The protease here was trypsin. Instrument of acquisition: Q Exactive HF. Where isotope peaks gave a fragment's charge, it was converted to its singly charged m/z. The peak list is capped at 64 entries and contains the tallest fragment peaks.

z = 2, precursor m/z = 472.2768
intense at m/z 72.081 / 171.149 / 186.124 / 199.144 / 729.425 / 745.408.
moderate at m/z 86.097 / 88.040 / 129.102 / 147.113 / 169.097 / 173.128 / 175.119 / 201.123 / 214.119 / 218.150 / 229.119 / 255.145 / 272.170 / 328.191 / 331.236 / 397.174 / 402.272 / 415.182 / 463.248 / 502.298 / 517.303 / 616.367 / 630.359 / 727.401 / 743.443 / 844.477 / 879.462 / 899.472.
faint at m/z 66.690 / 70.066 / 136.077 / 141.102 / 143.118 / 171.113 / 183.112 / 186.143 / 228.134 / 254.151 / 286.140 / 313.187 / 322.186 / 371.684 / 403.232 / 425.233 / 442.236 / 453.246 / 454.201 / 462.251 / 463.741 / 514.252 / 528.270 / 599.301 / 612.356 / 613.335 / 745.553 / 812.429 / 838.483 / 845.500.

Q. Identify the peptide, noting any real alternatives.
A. VVEVDALAK (firm, 99%)

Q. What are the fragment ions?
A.
y1 +K 147.113
y2 +A 218.150
y3 +L 331.236
y4 +A 402.272
y5 +D 517.303
y6 +V 616.367
y7 +E 745.408
y8 +V 844.477
b2 +VV 199.144
b3 +E 328.191
y1-H2O 129.102
y2-NH3 201.123
y7-H2O 727.401
a2 171.149
internal-VE 229.119
internal-VDA 286.140
internal-EVDA 415.182
immonium V 72.081
immonium L/I 86.097
immonium D 88.040

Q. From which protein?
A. 5-methyltetrahydropteroyltriglutamate--homocysteine methyltransferase 2 (MS2, Q9SRV5), residues 358 to 366 (not unique: other genes encoding it, 2).

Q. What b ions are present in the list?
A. b2 and b3.